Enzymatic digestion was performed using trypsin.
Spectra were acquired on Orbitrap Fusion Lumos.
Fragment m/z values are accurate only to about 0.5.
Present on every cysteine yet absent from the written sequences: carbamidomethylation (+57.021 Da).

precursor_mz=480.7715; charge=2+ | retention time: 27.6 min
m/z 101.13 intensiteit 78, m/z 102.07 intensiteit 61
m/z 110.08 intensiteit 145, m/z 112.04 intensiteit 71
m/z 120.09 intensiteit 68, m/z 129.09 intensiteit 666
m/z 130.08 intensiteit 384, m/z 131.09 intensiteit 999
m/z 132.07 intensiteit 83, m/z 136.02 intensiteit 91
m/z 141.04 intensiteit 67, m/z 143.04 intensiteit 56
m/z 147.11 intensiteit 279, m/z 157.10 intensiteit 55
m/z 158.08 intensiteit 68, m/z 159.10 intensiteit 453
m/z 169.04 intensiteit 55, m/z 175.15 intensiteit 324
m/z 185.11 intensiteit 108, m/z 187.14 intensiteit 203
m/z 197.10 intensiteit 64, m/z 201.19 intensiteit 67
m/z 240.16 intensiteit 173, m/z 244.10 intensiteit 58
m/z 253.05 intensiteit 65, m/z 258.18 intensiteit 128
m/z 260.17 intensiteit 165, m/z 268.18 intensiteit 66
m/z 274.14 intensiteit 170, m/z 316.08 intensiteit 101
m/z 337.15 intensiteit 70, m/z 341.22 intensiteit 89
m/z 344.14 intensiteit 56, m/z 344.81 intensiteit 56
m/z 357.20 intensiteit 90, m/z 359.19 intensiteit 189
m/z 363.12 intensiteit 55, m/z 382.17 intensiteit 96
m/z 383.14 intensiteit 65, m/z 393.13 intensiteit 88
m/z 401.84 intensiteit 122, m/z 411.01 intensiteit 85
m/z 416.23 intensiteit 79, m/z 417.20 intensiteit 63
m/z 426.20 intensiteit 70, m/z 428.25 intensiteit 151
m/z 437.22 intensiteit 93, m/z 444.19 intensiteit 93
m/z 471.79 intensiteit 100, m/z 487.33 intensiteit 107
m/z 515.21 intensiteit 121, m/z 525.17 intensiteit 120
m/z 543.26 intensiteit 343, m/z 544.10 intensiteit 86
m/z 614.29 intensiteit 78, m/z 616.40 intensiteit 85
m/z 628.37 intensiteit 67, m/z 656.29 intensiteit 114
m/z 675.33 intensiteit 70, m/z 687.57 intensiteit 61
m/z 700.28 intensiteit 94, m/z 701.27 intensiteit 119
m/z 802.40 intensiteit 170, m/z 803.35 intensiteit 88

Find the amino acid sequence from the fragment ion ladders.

In neutral form, the 2+ precursor at m/z 480.7715 has a mass of 959.528 Da.

y-ion series, C-terminus onward, starting at 19.018 (water plus a proton):
y1 147.11: +128.09 = K/Q
y2 260.17: +113.06 = L/I
y3 359.19: +99.02 = V
y4 487.33: +128.14 = K/Q
y5 616.40: +129.07 = E
y? 802.40: +186.00 = tentatively W, or A + D, or E + G, or S + V, order unknown
Last y -> MH+ (whole peptide): 158.14 = tentatively A + S, or G + T, order unknown

b ions: N-terminus first, starting mass one proton (1.007):
b2 159.10: +158.09 = tentatively A + S, or G + T, order unknown
b3 274.14: +115.04 = D
b? 701.27: +427.13 = a gap (residues unknown)
Last b ion to MH+ minus water: 241.26 = tentatively K/Q + L/I, order unknown

Given the precursor mass, the b ion at 274.14 and the y ion at 616.40 break bonds that are 71.00 apart: A

These singly charged ions give only part of the sequence: [158.09 Da]DAE(K/Q)VL(K/Q). Leu and Ile weigh the same, so both are written L.

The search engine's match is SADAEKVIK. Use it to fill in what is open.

The gap of 158.09 is SA, calculated 158.069.
The whole peptide comes to 959.529 Da, against 959.528 measured.

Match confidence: near certain, 99%
Ions assigned: 147.11 = y1; 260.17 = y2; 359.19 = y3; 487.33 = y4; 616.40 = y5; 802.40 = y7; 401.84 = y7²⁺; 437.22 = y8²⁺; 159.10 = b2; 274.14 = b3; 701.27 = b7; 129.09 = y1-H2O; 341.22 = y3-H2O; 141.04 = b2-H2O; 131.09 = a2; 471.79 = parent-H2O²⁺; 803.35 = y7 isotope